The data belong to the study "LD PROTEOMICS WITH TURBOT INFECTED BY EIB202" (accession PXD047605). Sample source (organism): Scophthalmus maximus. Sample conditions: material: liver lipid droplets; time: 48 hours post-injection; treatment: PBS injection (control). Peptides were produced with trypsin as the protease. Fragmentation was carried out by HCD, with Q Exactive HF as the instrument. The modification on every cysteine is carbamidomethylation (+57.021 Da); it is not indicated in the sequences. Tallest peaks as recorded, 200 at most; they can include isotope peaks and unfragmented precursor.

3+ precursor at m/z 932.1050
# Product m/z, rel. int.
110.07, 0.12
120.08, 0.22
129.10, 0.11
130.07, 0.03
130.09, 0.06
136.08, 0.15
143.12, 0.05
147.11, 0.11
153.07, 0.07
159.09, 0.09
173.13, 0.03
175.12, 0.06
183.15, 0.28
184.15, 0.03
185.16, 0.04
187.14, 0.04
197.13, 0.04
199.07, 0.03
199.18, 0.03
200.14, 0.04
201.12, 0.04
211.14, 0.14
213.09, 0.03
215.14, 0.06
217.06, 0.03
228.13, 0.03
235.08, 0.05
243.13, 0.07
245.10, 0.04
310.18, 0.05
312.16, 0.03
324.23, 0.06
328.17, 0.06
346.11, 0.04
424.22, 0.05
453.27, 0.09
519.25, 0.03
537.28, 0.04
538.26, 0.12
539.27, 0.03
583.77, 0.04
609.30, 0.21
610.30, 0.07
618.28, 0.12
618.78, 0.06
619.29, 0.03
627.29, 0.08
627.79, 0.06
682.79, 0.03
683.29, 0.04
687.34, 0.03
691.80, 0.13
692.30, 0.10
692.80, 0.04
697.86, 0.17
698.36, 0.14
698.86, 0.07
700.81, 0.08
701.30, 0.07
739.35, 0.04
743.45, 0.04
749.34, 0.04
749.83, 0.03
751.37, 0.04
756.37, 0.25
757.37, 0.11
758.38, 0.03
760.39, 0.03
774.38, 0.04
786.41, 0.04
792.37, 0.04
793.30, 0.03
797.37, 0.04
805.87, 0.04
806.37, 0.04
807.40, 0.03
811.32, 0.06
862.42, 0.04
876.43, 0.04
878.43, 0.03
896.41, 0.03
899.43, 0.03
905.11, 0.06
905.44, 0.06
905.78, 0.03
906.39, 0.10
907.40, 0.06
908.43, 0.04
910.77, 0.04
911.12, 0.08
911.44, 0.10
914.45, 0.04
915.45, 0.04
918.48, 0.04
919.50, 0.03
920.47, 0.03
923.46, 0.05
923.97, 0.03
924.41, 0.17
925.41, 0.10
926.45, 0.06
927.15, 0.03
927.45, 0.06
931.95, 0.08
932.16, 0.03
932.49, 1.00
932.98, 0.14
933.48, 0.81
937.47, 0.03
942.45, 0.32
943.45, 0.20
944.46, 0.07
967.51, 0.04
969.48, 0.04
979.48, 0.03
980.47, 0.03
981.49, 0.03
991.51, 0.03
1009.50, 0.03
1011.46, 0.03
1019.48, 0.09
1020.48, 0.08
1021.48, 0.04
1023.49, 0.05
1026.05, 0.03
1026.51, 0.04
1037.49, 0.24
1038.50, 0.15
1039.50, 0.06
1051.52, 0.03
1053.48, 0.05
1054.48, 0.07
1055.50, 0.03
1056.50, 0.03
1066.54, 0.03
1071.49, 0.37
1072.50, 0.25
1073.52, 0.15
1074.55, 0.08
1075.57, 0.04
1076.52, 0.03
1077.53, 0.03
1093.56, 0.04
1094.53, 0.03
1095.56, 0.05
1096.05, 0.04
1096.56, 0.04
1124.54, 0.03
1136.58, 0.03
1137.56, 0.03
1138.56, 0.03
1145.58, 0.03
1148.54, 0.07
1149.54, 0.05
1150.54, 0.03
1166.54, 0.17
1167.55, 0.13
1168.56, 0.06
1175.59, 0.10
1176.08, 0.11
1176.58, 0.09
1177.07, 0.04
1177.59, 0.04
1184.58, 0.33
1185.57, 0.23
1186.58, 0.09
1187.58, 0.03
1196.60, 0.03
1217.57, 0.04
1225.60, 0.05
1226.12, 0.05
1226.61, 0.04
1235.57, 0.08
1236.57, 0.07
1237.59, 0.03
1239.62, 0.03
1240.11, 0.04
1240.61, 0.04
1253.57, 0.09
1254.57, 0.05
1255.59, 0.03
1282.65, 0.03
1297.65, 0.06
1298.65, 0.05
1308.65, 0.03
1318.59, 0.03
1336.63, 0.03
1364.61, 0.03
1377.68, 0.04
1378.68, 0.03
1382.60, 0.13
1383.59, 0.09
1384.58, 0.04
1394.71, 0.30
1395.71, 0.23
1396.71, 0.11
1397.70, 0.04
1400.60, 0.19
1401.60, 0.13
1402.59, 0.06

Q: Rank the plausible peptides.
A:
1) ETGQEHELIESM(ox)PLLEWFANNYK [0.99]

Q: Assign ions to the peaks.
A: imm. H (110.07), imm. F (120.08), y1-H2O (129.10), y1-NH3 (130.09), imm. Y (136.08), y1 (147.11), imm. W (159.09), int PL-CO (183.15), int PL-CO isotope (184.15), int PL (211.14), b2-H2O (213.09), int EL-CO (215.14), int SM(ox) (235.08), int EL (243.13), int M(ox)P (245.10), y2 (310.18), int PLL (324.23), y3 (424.22), int PLLE (453.27), b9++ (519.25), y4 (538.26), y4 isotope (539.27), b10++ (583.77), y5 (609.30), y5 isotope (610.30), b11-H2O++ (618.28), b11-H2O++ isotope (618.78), b11++ (627.29), b11++ isotope (627.79), b12-H2O++ (691.80), b12-H2O++ isotope (692.30), b12-H2O++ 2nd isotope (692.80), y11++ (697.86), y11++ isotope (698.36), y11++ 2nd isotope (698.86), b12++ (700.81), b12++ isotope (701.30), b13++ (749.34), y6 (756.37), y6 isotope (757.37), y6 2nd isotope (758.38), b14++ (805.87), y13-NH3++ (806.37), b7 (811.32), b15++ (862.42), a8 (896.41), b8-H2O (906.39), b8-H2O isotope (907.40), precursor-CH4SO+++ (910.77), b8 (924.41), b8 isotope (925.41), y15-NH3++ (927.45), y7 (942.45), y7 isotope (943.45), y7 2nd isotope (944.46), a9 (1009.50), b17-NH3++ (1011.46), b9-H2O (1019.48), b9-H2O isotope (1020.48), b9-H2O 2nd isotope (1021.48), b9 (1037.49), b9 isotope (1038.50), b9 2nd isotope (1039.50), y8-H2O (1053.48), y8-H2O isotope (1054.48), y8 (1071.49), y8 isotope (1072.50), b10 (1166.54), b10 isotope (1167.55), b10 2nd isotope (1168.56), y9 (1184.58), y9 isotope (1185.57), y9 2nd isotope (1186.58), y9 3rd isotope (1187.58), b11 (1253.57), b11 isotope (1254.57), y10 (1297.65), y10 isotope (1298.65), y11-NH3 (1377.68), y11-NH3 isotope (1378.68), b12-H2O (1382.60), b12-H2O isotope (1383.59), y11 (1394.71), y11 isotope (1395.71), y11 2nd isotope (1396.71), b12 (1400.60), b12 isotope (1401.60)

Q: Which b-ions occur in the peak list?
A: b7, b8, b9, b10, b11, b12, b13, b14 and b15.

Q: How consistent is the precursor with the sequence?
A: Calculation gives m/z 932.1058, hence an error of -0.9 ppm.

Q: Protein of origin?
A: Eukaryotic peptide chain release factor subunit 1 (F2P81_007600, A0A6A4T2N9), residues 402 to 424; it is shared, with other genes numbering 1.